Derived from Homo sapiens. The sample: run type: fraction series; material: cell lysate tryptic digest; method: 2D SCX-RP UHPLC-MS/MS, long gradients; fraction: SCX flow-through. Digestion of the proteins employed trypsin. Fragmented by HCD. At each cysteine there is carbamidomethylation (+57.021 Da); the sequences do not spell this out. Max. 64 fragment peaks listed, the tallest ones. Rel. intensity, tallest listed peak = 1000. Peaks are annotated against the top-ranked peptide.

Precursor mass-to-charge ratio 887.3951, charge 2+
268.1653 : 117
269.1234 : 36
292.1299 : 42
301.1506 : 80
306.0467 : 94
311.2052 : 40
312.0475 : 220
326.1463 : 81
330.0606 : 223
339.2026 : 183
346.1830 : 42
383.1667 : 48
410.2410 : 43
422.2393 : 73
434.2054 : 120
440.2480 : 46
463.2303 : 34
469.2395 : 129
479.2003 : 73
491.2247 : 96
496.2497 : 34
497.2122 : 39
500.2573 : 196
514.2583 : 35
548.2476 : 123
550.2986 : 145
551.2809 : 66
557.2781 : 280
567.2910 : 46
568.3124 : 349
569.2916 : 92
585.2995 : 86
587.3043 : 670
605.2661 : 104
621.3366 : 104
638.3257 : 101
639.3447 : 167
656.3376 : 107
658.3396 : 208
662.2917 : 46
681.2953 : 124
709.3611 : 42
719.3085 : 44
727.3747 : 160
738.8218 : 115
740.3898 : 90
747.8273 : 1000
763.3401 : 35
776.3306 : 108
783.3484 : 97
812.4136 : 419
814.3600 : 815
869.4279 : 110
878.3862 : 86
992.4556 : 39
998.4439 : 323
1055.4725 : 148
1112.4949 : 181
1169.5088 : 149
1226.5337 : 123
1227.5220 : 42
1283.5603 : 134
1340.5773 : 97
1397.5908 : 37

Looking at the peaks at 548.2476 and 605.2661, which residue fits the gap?
The residue matching the gap of 57.0185 is glycine (G), residue mass 57.0215.

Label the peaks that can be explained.
269.1234 -> int PGGG, 326.1463 -> int PGGGG, 346.1830 -> y4, 383.1667 -> int PGGGGG, 434.2054 -> b5, 463.2303 -> a6, 491.2247 -> b6, 500.2573 -> y6, 548.2476 -> b7, 557.2781 -> y7, 605.2661 -> b8, 662.2917 -> b9, 719.3085 -> b10, 738.8218 -> y19-H2O^2, 747.8273 -> y19^2, 776.3306 -> b11, 783.3484 -> y20^2, 814.3600 -> y9, 878.3862 -> precursor-H2O^2, 998.4439 -> y11, 1055.4725 -> y12, 1112.4949 -> y13, 1169.5088 -> y14, 1226.5337 -> y15, 1283.5603 -> y16, 1340.5773 -> y17, 1397.5908 -> y18

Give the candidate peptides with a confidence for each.
1) [Gln->pyro-Glu]-QPAPGGGGGGGPSPCGPGGGGR, probability 99%

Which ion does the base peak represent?
Ion y19^2 is the peak at m/z 747.8273: the last 19 residues (PGGGGGGGPSPCGPGGGGR), charge 2+.

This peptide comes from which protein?
3'-5' RNA helicase YTHDC2 (YTHDC2, Q9H6S0), residues 11 to 32.

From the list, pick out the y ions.
y4, y6, y7, y9, y11, y12, y13, y14, y15, y16, y17, y18, y19 and y20.

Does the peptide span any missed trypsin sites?
No, none.